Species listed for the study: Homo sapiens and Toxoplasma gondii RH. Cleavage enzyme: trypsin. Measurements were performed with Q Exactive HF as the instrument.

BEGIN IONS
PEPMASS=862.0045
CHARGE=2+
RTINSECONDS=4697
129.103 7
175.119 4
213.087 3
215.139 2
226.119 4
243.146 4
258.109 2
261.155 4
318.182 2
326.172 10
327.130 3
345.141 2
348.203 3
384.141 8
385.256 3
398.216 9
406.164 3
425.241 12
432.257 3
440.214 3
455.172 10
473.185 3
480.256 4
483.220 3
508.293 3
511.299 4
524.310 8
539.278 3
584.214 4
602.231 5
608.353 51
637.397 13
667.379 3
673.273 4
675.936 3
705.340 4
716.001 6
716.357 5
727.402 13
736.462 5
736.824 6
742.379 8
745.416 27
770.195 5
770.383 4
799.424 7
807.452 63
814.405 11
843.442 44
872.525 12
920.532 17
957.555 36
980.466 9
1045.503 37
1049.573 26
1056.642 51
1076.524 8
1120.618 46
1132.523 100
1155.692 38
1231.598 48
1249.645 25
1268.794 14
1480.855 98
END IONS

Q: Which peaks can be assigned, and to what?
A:
y2 261.16
y3 398.22
y4 511.30
y5 608.35
y6 745.42
y8 957.56
y9 1056.64
y10 1155.69
y11 1268.79
y13 1480.86
b2 243.15
b6 667.38
y1-H2O 129.10
b2-NH3 226.12
int PDL 326.17
int NPD 327.13
int HPL 348.20
int PDLV 425.24
int NPDL 440.21
int PDLVV 524.31
int PDLVVL 637.40

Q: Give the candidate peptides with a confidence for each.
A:
#1 KNPDLVVLVHPLHNK | 99%

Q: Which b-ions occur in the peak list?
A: b2 and b6.

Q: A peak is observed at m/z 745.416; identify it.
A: It is y6 at m/z 745.416: the last 6 residues (HPLHNK), charge 1+.